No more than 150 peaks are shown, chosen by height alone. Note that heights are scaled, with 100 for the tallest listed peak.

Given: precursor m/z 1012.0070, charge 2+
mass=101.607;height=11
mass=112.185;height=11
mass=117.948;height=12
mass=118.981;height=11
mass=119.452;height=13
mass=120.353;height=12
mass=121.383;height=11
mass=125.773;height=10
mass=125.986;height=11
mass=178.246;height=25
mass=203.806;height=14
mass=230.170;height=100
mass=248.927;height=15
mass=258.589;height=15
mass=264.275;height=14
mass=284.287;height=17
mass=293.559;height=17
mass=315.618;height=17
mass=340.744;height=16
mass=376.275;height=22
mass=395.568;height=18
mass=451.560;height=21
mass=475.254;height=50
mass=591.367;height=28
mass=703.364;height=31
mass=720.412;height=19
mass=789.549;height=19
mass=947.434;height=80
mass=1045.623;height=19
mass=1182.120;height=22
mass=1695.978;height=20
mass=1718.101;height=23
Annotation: 376.28 [y1], 591.37 [y3], 720.41 [y4], 475.25 [b2], 703.36 [b4], 947.43 [b6], 230.17 [tag ion]
Putative IDs: {"(+229.16)-MNVEEDVQEEQSK(+229.16)": "99%"}
Modifications: a TMT 6/10/11-plex tag on the N-terminus and a TMT 6/10/11-plex tag on K13
Elemental formula: C78[13C]8H141N19[15N]2O32S
Monoisotopic mass: 2021.9981 Da
Intensity explained: 46%
Bond coverage: 6 of 12
Order not shown by the fragments: M1-N2, V3-E4, E5-D6, V7-E9, Q11-S12

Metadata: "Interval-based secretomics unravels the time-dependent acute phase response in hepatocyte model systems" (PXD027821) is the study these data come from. The specimen is from Homo sapiens. Secretomes dried, processed by SP3, digested with trypsin/LysC, TMT-labelled, pooled, high-pH reversed-phase fractionated into 8 fractions; nanoLC C18 50 cm, DDA on Q Exactive Plus or Orbitrap Fusion Lumos. Sample details: material: secretome (cell culture supernatant). Proteins were proteolysed with trypsin.